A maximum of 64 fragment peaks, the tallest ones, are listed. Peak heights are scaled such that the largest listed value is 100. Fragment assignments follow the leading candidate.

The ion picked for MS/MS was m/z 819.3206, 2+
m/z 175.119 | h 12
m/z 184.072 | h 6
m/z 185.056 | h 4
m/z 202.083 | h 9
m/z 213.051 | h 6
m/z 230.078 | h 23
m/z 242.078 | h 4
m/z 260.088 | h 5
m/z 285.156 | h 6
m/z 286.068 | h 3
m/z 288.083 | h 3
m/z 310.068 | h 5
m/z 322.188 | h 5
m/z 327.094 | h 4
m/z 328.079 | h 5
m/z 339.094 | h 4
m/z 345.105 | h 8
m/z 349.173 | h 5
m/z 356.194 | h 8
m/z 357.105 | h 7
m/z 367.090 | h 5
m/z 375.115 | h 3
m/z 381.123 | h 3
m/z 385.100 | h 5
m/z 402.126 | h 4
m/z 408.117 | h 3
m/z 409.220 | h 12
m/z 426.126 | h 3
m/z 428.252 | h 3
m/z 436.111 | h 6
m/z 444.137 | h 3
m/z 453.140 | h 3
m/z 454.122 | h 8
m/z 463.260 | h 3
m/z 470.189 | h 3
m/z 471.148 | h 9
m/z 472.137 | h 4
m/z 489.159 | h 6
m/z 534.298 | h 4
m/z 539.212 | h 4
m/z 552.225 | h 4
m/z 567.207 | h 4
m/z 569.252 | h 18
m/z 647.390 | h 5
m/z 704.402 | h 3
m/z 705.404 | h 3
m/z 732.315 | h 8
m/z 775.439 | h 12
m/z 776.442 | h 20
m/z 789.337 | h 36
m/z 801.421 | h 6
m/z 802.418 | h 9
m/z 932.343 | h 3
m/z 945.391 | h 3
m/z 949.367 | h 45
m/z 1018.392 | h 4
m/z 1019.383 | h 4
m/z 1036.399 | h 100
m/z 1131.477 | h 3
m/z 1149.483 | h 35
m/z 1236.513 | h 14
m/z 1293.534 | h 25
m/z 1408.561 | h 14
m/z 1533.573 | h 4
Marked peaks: 175.119 = y1, 322.188 = y2, 409.220 = y3, 569.252 = y4, 732.315 = y5, 789.337 = y6, 949.367 = y7, 1036.399 = y8, 1149.483 = y9, 1236.513 = y10, 1293.534 = y11, 1408.561 = y12, 230.078 = b2, 345.105 = b3, 402.126 = b4, 489.159 = b5, 552.225 = y4-17, 932.343 = y7-17, 1018.392 = y8-18, 1131.477 = y9-18, 213.051 = b2-17, 327.094 = b3-18, 328.079 = b3-17, 385.100 = b4-17, 471.148 = b5-18, 472.137 = b5-17, 202.083 = a2, 242.078 = int. DGS-18, 260.088 = int. DGS, 288.083 = int. DDG, 375.115 = int. DDGS, 381.123 = int. C[Carbamidomethyl]GY
Peptide candidates:
1. NDDGSLSC[Carbamidomethyl]GYC[Carbamidomethyl]SFR [99%]
Mods: carbamidomethylation on C8 and carbamidomethylation on C11; Chemical formula: C65H96N20O26S2; Theoretical neutral mass: 1636.6246 Da; Precursor error: +1.2 ppm; Bond coverage: 12 of 13; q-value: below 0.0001; Neutral mass: 1636.627 Da; Stretches of unproven order: N1-D2

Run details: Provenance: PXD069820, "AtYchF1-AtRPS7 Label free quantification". This sample is of Arabidopsis thaliana origin. Sample details: material: whole seedlings; time: 11 days old. Digested with trypsin. Instrument and fragmentation method: Orbitrap Fusion Lumos, HCD.